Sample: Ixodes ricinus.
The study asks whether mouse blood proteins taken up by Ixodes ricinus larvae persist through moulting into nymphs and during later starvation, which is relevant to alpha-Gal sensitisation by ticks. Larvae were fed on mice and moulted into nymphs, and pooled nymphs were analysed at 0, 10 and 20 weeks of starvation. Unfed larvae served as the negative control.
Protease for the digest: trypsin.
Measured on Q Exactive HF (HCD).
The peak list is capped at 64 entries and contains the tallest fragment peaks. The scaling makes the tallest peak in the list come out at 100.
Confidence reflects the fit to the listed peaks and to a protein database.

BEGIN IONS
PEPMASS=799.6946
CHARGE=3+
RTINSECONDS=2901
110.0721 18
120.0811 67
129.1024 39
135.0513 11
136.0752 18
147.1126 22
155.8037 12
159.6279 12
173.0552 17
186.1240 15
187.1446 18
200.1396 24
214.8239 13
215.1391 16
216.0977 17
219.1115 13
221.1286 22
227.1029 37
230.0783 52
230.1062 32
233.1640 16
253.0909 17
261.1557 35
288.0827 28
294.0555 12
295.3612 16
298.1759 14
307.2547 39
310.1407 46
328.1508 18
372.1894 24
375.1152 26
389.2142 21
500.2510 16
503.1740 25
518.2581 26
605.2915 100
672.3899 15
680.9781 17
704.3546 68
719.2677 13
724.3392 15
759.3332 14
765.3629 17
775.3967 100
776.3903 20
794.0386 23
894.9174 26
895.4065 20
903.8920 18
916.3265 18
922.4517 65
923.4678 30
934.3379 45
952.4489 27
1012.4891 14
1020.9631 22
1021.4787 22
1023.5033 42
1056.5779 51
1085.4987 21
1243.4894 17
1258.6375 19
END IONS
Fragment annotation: 147.11: y1 +K, 261.16: y2 +N, 389.21: y3 +Q, 518.26: y4 +E, 605.29: y5 +S, 704.35: y6 +V, 775.40: y7 +A, 922.45: y8 +F, 1023.50: y9 +T, 173.06: b2 +DG, 288.08: b3 +D, 375.12: b4 +S, 503.17: b5 +Q, 934.34: b10, 129.10: y1-H2O, 372.19: y3-NH3, 500.25: y4-H2O, 916.33: b10-H2O, 187.14: internal TL-CO, 215.14: internal TL, 216.10: internal SQ, 219.11: internal FA, 227.10: internal PE, 310.14: internal PET-H2O, 328.15: internal PET, 120.08: imm(F)
Top hit: DGDSQSGATDPETLTFAVSEQNK, 99%
Monoisotopic mass: 2396.0616 Da
Precursor mass error: +0.2 ppm
Matched intensity: 55%
Bonds covered: 14 of 22
Measured neutral mass: 2396.062 Da
Order not shown by the fragments: D1-G2, S6-D10, P11-L14